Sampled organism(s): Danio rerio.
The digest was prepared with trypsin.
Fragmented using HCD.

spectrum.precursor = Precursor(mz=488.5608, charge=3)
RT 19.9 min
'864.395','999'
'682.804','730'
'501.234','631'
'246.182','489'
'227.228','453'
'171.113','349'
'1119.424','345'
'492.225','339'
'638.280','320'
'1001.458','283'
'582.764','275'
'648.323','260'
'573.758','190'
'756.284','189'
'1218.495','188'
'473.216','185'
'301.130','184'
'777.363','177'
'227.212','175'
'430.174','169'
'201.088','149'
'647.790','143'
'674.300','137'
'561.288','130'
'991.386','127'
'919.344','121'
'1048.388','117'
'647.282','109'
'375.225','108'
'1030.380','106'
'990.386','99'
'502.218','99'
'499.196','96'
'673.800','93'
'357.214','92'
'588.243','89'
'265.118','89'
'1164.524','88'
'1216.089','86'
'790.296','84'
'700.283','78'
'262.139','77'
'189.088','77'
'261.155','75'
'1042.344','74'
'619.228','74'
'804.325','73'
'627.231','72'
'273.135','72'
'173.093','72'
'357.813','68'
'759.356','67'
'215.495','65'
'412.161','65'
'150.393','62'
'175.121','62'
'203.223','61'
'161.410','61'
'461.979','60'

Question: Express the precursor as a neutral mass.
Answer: Subtract 1.00728 from the m/z and multiply the result by 3: 1462.661 Da.

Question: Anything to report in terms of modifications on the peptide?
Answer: None.

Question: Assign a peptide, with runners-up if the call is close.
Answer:
1. VAEYHSESGEEVK | 99%

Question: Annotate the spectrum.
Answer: 864.395 = y8, 682.804 = y12²⁺, 501.234 = y9²⁺, 246.182 = y2, 171.113 = b2, 492.225 = y9-H2O²⁺, 638.280 = y11-H2O²⁺, 1001.458 = y9, 582.764 = y10²⁺, 648.323 = y6, 573.758 = y10-H2O²⁺, 1218.495 = b11, 301.130 = internal YH, 777.363 = y7, 430.174 = internal EYH, 201.088 = internal AE, 674.300 = y12-H2O²⁺ 13C, 561.288 = y5, 647.282 = y11²⁺, 375.225 = y3, 673.800 = y12-H2O²⁺, 357.214 = y3-H2O, 1164.524 = y10, 273.135 = internal YH-CO, 173.093 = internal AE-CO, 759.356 = y7-H2O, 412.161 = internal EYH-H2O

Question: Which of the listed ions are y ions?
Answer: y2, y3, y5, y6, y7, y8, y9, y10, y11 and y12.

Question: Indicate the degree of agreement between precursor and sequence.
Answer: m/z (calc) = 488.5598; error = +2.0 ppm.

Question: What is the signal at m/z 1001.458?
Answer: m/z 1001.458 represents y9, namely the last 9 residues (HSESGEEVK), charge 1+.